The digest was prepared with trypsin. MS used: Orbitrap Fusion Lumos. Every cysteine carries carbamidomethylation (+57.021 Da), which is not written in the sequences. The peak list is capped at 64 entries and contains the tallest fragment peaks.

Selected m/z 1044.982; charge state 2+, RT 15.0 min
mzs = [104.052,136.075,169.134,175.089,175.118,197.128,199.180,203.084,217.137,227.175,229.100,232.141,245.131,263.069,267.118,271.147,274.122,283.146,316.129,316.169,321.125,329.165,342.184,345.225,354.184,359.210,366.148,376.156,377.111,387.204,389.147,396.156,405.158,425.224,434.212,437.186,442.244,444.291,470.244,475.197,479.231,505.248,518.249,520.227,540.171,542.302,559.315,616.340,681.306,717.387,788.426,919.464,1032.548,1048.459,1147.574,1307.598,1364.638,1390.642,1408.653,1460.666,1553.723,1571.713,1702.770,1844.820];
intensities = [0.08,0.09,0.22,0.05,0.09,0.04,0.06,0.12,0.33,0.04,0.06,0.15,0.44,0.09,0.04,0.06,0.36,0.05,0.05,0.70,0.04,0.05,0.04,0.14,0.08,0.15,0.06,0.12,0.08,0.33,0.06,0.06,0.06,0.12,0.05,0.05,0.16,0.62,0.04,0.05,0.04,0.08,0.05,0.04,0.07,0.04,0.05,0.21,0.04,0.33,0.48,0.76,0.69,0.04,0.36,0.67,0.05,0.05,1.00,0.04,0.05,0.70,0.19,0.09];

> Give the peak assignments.
y1 +R at 175.118, y2 +G at 232.141, y3 +L at 345.225, y4 +V at 444.291, y5 +D at 559.315, y6 +G at 616.340, y7 +T at 717.387, y8 +A at 788.426, y9 +M at 919.464, y10 +I at 1032.548, y11 +D at 1147.574, y12 +C at 1307.598, y13 +T at 1408.653, y14 +Y at 1571.713, y15 +M at 1702.770, y17 +AA at 1844.820, b2 +LM at 245.131, b3 +A at 316.169, b4 +A at 387.204, b5 +M at 518.249, b6 +Y at 681.306, y13-18 at 1390.642, y14-18 at 1553.723, a2 at 217.137, a4 at 359.210, internal MA-28 at 175.089, internal MA at 203.084, internal MAA at 274.122, internal AMY at 366.148, internal TCD at 377.111, internal CDI at 389.147, internal MYT at 396.156, internal MAAM at 405.158, internal AAMY at 437.186, internal YTCD at 540.171, M immonium at 104.052, Y immonium at 136.075

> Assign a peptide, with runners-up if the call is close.
- LMAAMYTCDIMATGDVLGR | 99%